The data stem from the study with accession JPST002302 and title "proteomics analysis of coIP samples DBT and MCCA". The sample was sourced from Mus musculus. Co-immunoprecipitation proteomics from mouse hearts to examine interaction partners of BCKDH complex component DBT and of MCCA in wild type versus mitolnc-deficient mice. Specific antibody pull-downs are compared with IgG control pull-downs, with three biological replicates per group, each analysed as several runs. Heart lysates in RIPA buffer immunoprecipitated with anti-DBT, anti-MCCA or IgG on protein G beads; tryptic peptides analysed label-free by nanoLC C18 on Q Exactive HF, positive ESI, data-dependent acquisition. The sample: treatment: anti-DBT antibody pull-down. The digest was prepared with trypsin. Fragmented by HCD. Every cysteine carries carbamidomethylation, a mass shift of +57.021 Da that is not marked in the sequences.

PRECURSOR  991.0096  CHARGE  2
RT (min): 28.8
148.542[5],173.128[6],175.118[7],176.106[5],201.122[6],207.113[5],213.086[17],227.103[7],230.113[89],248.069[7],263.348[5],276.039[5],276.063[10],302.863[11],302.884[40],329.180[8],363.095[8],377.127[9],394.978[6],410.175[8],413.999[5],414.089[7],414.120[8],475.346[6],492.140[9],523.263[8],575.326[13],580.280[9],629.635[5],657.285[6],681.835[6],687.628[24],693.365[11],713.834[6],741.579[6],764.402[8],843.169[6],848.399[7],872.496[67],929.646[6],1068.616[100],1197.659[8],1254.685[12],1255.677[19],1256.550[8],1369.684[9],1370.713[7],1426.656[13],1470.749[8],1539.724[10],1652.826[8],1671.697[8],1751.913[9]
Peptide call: ASHNIGIAM(+15.99)DTELGLIVPN (prob. 0.99)
PTMs: oxidation on M9
Mass error: +3.0 ppm
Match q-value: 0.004
Taxon: Mus musculus
Precursor neutral mass: 1980.005 Da
Cleavage: one end was not made by the enzyme
Assigned peaks:
* 213.086 = y2-NH3
* 230.113 = y2
* 329.180 = y3
* 410.175 = b4
* 523.263 = b5
* 580.280 = b6
* 693.365 = b7
* 713.834 = b14++
* 764.402 = b8
* 1256.550 = b12
* 1426.656 = b14
* 1539.724 = b15
* 1652.826 = b16
* 1751.913 = b17